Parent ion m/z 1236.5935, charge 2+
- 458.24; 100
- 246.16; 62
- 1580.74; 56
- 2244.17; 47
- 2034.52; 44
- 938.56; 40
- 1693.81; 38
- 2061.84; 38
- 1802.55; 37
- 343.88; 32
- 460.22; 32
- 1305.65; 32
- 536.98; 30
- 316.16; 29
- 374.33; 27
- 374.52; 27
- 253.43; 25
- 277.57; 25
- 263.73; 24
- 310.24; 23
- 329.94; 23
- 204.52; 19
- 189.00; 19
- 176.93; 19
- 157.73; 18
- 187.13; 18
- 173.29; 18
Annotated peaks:
246.16  y2+
458.24  y4+
460.22  b4+
1305.65  b13-CH4SO+
1580.74  y15+
1693.81  y16+
Top candidate: AQM(ox)LYGVIDASGFYTNPVAPDAR, toss-up
Measured neutral mass: 2471.172 Da

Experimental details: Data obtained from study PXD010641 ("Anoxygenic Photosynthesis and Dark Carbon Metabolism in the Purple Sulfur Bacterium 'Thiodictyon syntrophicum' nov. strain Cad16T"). The sample comes from Candidatus Thiodictyon syntrophicum str. Cad16. The sample: strain: Cad16T; genome: GCA_002813775.1; material: cells from in situ dialysis bag culture; medium: autotrophic Pfennig's medium II; setting: Lake Cadagno chemocline, in situ. Protease for the digest: trypsin. Spectra from Q Exactive, fragmentation method HCD.